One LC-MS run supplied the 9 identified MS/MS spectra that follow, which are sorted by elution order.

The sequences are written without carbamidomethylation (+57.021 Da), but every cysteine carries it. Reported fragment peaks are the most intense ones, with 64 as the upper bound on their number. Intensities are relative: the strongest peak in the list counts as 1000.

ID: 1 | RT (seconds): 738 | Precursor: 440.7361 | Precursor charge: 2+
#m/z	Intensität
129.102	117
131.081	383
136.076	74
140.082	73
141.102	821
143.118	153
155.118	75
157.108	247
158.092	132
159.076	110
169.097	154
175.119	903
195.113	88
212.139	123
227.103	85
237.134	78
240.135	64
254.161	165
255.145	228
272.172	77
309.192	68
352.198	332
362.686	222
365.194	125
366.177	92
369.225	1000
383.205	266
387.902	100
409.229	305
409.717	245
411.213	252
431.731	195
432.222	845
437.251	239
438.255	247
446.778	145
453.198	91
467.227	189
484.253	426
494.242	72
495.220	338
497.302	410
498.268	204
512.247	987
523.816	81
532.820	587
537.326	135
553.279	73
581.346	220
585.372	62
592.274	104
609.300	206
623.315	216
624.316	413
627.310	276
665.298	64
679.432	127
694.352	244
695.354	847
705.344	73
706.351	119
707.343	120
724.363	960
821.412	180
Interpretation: RPEEPPR (secure, 99%)
Modified residues: none
Theoretical neutral mass: 879.4563 Da
Share of listed intensity explained: 53%
Backbone bonds with an ion: 6 of 6
Taxon: Mus musculus
Assignments: 175.119 y1, 272.172 y2, 369.225 y3, 498.268 y4, 627.310 y5, 724.363 y6, 362.686 y6(2+), 254.161 b2, 383.205 b3, 512.247 b4, 609.300 b5, 706.351 b6, 157.108 y1-H2O, 158.092 y1-NH3, 255.145 y2-NH3, 352.198 y3-NH3, 707.343 y6-NH3, 237.134 b2-NH3, 365.194 b3-H2O, 366.177 b3-NH3, 495.220 b4-NH3, 592.274 b5-NH3, 484.253 a4, 431.731 precursor-H2O(2+), 432.222 precursor-NH3(2+), 195.113 internal-PP, 227.103 internal-PE, 453.198 internal-PEEP

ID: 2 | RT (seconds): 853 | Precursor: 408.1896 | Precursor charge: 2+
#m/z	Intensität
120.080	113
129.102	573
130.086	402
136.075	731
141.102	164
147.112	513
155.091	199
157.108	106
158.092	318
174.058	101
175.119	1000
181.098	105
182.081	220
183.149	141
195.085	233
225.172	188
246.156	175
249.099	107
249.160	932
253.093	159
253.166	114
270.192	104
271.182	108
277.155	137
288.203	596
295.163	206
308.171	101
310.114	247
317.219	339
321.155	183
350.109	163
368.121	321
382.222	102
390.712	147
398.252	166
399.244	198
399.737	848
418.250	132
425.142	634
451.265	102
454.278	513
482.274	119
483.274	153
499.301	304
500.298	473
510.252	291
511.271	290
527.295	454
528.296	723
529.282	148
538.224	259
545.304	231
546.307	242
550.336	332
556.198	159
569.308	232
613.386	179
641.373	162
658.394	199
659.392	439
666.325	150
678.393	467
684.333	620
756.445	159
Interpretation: MDDHGLK (probable, 90%)
Modified residues: none
Theoretical neutral mass: 814.3643 Da
Share of listed intensity explained: 18%
Backbone bonds with an ion: 5 of 6
Taxon: Mus musculus
Assignments: 147.112 y1, 317.219 y3, 454.278 y4, 569.308 y5, 684.333 y6, 129.102 y1-H2O, 130.086 y1-NH3, 666.325 y6-H2O

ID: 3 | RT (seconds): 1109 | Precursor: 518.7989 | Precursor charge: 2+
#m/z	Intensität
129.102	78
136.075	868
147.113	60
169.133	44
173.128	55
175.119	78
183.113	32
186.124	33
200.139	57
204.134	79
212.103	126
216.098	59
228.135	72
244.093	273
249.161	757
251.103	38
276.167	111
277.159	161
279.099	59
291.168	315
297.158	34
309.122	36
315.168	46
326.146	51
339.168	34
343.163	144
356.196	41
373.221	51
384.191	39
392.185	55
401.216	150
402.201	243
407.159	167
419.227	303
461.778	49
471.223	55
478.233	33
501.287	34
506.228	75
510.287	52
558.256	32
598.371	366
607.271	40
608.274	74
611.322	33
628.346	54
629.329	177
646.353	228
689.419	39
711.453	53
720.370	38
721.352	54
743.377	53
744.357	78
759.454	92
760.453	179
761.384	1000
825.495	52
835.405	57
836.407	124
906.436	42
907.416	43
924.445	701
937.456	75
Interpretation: NPNIPKPTR (probable, 90%)
Modified residues: none
Theoretical neutral mass: 1035.5825 Da
Share of listed intensity explained: 12%
Backbone bonds with an ion: 7 of 8
Taxon: Mus musculus
Assignments: 175.119 y1, 276.167 y2, 373.221 y3, 598.371 y5, 711.453 y6, 825.495 y7, 461.778 y8(2+), 212.103 b2, 326.146 b3, 356.196 y3-NH3, 309.122 b3-NH3, 510.287 precursor-NH3(2+)
Probable second peptide in the scan: IYDQVQSGK, 2+, precursor 519.27. Ions: 147.113 y1, 204.134 y2, 291.168 y3, 392.185 b3, 419.227 y4, 646.353 y6, 761.384 y7, 924.445 y8

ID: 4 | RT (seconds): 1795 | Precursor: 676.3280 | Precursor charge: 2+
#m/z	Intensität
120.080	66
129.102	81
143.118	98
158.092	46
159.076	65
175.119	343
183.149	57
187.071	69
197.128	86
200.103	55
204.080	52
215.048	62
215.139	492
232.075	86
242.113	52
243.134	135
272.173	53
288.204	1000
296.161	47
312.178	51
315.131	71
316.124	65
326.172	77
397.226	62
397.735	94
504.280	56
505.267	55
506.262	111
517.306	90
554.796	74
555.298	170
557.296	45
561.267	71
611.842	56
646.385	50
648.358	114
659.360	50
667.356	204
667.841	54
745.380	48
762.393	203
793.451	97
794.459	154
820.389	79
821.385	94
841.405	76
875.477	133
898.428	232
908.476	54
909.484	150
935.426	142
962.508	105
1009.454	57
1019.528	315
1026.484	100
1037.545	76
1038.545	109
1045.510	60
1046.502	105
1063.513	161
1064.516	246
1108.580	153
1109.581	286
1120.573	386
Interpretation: ACTGSLNMTLQR (secure, 99%)
Modified residues: only the fixed ones
Theoretical neutral mass: 1350.6384 Da
Share of listed intensity explained: 21%
Backbone bonds with an ion: 7 of 11
Taxon: Mus musculus
Assignments: 175.119 y1, 517.306 y4, 762.393 y6, 875.477 y7, 962.508 y8, 1019.528 y9, 1120.573 y10, 232.075 b2, 158.092 y1-NH3, 204.080 a2

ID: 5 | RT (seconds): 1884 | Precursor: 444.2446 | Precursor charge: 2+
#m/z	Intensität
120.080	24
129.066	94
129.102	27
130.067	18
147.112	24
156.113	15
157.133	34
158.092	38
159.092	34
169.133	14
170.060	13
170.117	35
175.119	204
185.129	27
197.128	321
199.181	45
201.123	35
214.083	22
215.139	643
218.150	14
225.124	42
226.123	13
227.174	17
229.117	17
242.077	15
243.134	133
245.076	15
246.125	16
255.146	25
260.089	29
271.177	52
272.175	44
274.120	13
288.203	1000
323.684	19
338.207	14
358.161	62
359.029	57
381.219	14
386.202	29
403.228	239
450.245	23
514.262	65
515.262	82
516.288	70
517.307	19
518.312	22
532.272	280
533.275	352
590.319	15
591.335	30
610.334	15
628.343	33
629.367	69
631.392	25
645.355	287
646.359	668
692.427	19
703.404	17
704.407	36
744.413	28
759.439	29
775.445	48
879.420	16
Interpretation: EILEDIR (secure, 98%)
Modified residues: none
Theoretical neutral mass: 886.4760 Da
Share of listed intensity explained: 56%
Backbone bonds with an ion: 5 of 6
Assignments: 175.119 y1, 288.203 y2, 403.228 y3, 532.272 y4, 645.355 y5, 243.134 b2, 158.092 y1-NH3, 271.177 y2-NH3, 386.202 y3-NH3, 514.262 y4-H2O, 225.124 b2-H2O, 338.207 b3-H2O, 215.139 a2, 199.181 internal-IL-CO, 201.123 internal-DI-CO, 227.174 internal-IL, 229.117 internal-DI, 245.076 internal-ED, 358.161 internal-LED

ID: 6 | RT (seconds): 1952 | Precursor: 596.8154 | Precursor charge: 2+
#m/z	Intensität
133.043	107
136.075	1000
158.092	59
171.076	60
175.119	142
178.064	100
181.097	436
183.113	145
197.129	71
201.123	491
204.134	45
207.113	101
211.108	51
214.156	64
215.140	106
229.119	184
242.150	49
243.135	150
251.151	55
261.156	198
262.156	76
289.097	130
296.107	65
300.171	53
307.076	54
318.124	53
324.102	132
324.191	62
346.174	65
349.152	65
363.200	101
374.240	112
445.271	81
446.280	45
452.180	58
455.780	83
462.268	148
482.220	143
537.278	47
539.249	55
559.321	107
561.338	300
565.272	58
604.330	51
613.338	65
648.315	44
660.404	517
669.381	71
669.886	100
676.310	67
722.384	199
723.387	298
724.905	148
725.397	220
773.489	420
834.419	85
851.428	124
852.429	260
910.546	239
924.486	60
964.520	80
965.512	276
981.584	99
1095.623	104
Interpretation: EVLEYNALGGK (secure, 99%)
Modified residues: none
Theoretical neutral mass: 1191.6136 Da
Share of listed intensity explained: 30%
Backbone bonds with an ion: 7 of 10
Taxon: Mus musculus
Assignments: 204.134 y2, 261.156 y3, 374.240 y4, 559.321 y6, 722.384 y7, 851.428 y8, 964.520 y9, 229.119 b2, 211.108 b2-H2O, 324.191 b3-H2O, 201.123 a2, 242.150 internal-ALG, 349.152 internal-YNA, 136.075 imm Y
Probable second peptide in the scan: YCQLENAHLVVVTSR, 3+, precursor 596.97. Ions: 175.119 y1, 324.102 b2, 363.200 y3, 462.268 y4, 561.338 y5, 660.404 y6, 773.489 y7, 910.546 y8, 981.584 y9, 1095.623 y10

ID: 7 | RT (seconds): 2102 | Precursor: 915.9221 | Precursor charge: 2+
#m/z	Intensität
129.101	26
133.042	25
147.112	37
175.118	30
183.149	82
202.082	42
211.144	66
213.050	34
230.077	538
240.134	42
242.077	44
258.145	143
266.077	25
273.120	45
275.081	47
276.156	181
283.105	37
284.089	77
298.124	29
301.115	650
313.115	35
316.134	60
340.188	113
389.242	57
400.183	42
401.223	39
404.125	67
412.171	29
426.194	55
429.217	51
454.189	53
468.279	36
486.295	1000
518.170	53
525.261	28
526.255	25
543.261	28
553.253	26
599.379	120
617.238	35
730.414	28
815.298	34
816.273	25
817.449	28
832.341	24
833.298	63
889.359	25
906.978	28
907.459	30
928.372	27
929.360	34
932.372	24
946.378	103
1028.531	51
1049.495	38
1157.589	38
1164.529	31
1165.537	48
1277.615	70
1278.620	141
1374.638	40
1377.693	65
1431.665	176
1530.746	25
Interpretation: NDAVGGCENPSMIPIEK (secure, 99%)
Modified residues: only the fixed ones
Theoretical neutral mass: 1829.8288 Da
Share of listed intensity explained: 74%
Backbone bonds with an ion: 12 of 16
Taxon: Mus musculus
Assignments: 147.112 y1, 276.156 y2, 389.242 y3, 486.295 y4, 599.379 y5, 730.414 y6, 817.449 y7, 1157.589 y10, 1374.638 y12, 1431.665 y13, 1530.746 y14, 230.077 b2, 301.115 b3, 400.183 b4, 129.101 y1-H2O, 258.145 y2-H2O, 468.279 y4-H2O, 213.050 b2-NH3, 283.105 b3-H2O, 284.089 b3-NH3, 202.082 a2, 273.120 a3, 183.149 internal-IP-CO, 211.144 internal-IP, 275.081 internal-GGC, 298.124 internal-PSM-H2O, 316.134 internal-PSM, 340.188 internal-PIE, 404.125 internal-CEN, 429.217 internal-PSMI, 133.042 imm C(cam)

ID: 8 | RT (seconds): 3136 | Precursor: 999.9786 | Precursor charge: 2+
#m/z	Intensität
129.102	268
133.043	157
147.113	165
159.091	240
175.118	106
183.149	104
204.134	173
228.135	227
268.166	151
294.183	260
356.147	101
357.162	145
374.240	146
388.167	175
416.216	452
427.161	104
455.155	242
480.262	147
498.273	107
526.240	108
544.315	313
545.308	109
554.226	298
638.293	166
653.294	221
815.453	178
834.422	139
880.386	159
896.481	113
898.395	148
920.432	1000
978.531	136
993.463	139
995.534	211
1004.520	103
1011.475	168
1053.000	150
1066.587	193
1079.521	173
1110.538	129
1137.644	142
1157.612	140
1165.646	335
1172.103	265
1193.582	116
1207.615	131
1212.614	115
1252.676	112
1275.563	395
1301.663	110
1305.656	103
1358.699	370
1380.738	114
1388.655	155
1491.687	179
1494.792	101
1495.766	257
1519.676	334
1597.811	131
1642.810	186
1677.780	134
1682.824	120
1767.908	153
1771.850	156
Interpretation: MREFGIADPEEIMWFK (probable, 90%)
Modified residues: none
Theoretical neutral mass: 1997.9379 Da
Share of listed intensity explained: 28%
Backbone bonds with an ion: 6 of 15
Assignments: 147.113 y1, 294.183 y2, 480.262 y3, 1079.521 y8, 920.432 b8, 1275.563 b11, 638.293 b11(2+), 1388.655 b12, 1519.676 b13, 129.102 y1-H2O, 356.147 internal-PEE, 159.091 imm W

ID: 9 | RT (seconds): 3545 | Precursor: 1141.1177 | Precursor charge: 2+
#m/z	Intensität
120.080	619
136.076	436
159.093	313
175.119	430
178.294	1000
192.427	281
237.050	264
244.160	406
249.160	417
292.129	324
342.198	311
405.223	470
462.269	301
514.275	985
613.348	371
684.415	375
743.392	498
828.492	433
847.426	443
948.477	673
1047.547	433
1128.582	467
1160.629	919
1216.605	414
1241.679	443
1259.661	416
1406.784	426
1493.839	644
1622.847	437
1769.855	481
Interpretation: VIVAEFESFVLVTAYVPNAGR (secure, 99%)
Modified residues: none
Theoretical neutral mass: 2280.2154 Da
Share of listed intensity explained: 50%
Backbone bonds with an ion: 10 of 20
Taxon: Mus musculus
Assignments: 175.119 y1, 514.275 y5, 613.348 y6, 847.426 y8, 948.477 y9, 1047.547 y10, 1160.629 y11, 1406.784 y13, 1493.839 y14, 1622.847 y15, 1241.679 y12-H2O, 120.080 imm F, 136.076 imm Y

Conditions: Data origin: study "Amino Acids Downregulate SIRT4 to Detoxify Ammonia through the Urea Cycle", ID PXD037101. Sample species: Mus musculus. Experimental condition: material: liver; extract: carbamyl-lysine peptide immunoenrichment. The peptides result from digestion with trypsin. Measured on Orbitrap Fusion Lumos (HCD).